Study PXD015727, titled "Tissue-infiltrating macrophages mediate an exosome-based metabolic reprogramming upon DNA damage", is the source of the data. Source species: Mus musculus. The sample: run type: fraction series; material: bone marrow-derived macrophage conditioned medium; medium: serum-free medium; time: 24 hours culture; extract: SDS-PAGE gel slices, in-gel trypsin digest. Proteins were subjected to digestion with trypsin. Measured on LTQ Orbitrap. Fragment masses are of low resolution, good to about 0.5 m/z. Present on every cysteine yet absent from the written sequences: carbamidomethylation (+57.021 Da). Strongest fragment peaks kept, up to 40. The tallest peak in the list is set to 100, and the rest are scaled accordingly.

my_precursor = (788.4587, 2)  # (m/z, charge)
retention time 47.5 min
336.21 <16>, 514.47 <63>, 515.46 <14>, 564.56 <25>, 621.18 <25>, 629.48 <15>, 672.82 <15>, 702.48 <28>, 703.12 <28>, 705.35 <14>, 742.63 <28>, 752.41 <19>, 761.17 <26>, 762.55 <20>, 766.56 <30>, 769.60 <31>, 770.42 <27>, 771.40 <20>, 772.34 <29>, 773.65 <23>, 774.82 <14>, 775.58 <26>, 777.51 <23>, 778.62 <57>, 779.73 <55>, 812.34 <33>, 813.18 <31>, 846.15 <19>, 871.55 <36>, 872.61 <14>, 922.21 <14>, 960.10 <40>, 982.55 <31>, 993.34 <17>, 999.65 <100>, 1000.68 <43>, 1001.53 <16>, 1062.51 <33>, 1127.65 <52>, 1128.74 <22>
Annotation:
- 999.65: y8
- 514.47: y4
- 1127.65: y9
- 1000.68: y8 13C
- 871.55: y7
- 1062.51: b9
- 742.63: y6
- 702.48: y11 2+
- 621.18: y10 2+
- 564.56: y9 2+
- 1128.74: y9 13C
- 336.21: b3
- 629.48: y5
- 872.61: y7 13C
- 515.46: y4 13C
- 705.35: b6
First choice: TAYLKQELDLLLR [0.99]
Error: -0.2 ppm; Matched intensity: 45%; Bond coverage: 8 of 12; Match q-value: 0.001; Protein: Alpha-N-acetylglucosaminidase (Naglu, O88325); Position in protein: 579-591; Species: Mus musculus; Precursor neutral mass: 1574.903 Da; Residues whose order the peaks leave open: T1-A2, L10-R13